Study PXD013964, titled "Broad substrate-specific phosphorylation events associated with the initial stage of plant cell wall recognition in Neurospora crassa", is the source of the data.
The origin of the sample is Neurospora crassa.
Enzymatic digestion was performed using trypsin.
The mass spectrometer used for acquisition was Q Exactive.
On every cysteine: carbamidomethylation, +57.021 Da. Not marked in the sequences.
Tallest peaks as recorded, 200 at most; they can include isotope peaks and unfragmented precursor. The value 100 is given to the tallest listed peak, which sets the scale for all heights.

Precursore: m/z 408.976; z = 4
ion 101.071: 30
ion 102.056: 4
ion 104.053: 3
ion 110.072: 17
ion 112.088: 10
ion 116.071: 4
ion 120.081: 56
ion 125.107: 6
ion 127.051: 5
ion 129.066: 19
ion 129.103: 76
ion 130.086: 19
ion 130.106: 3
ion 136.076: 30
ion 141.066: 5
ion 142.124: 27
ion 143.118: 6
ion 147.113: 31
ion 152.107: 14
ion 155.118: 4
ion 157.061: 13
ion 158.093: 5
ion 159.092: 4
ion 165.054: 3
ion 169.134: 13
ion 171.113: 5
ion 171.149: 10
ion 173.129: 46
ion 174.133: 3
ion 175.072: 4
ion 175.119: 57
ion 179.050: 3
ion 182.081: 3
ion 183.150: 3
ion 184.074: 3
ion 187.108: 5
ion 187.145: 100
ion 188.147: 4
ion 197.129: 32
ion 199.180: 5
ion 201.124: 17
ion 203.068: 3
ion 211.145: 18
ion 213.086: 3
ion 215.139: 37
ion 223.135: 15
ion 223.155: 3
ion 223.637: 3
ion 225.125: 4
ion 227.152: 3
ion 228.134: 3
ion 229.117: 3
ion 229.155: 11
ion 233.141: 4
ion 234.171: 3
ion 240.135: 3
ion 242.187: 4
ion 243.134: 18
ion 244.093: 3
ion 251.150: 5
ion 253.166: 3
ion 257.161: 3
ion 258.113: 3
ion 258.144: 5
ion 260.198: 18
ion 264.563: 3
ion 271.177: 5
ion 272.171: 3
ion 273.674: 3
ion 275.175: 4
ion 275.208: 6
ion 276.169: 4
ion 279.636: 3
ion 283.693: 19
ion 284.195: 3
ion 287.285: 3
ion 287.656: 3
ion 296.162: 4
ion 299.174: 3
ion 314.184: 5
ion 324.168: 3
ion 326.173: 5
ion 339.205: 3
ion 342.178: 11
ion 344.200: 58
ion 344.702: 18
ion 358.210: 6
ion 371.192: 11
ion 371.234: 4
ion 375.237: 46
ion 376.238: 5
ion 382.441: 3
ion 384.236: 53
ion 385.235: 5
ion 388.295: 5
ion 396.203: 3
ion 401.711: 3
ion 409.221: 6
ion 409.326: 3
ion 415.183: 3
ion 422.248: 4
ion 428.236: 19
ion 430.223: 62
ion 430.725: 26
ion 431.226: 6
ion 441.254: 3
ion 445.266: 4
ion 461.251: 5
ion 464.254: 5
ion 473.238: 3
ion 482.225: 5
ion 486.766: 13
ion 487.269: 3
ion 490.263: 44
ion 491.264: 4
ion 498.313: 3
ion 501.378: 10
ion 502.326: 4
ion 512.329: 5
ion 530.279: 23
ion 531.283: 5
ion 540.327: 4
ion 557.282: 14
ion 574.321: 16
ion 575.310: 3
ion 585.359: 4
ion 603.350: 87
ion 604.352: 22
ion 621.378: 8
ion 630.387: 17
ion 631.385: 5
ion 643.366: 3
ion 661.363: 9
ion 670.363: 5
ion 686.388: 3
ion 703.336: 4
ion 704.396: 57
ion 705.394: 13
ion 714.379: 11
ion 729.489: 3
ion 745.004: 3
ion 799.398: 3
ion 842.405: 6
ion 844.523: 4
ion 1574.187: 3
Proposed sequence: FKGGALSIGDLEGGRR, confident, 99%
PTMs: none
Molecular formula: C70H117N23O22
Monoisotopic mass: 1631.8744 Da
Matched intensity: 27%
Protein match: RNA polymerase-associated protein LEO1 (NCU03315, Q7SEM9)
Protein positions: 286-301
Protein's organism: Neurospora crassa
Residues the ladder does not order: F1-K2, G3-A5, G14-R15
Fragment ions:
102.056: imm. E
112.088: imm. R-NH3
120.081: imm. F
130.086: y3(3+)
158.093: y1-NH3
175.119: y1
223.135: y4(2+)
223.637: y4(2+) iso1
240.135: internal-SIG-H2O
244.093: internal-EGG
258.144: internal-SIG
276.169: b2
287.656: y5(2+)
299.174: internal-GGAL
314.184: internal-KGGA
344.200: y6(2+)
344.702: y6(2+) iso1
401.711: y7(2+)
415.183: internal-GDLE
428.236: y4-NH3
430.223: y8(2+)
430.725: y8(2+) iso1
431.226: y8(2+) iso2
445.266: y4
461.251: b5
486.766: y9(2+)
487.269: y9(2+) iso1
530.279: y10(2+)
557.282: y5-NH3
643.366: b7-H2O
661.363: b7
670.363: y6-NH3
842.405: y8-NH3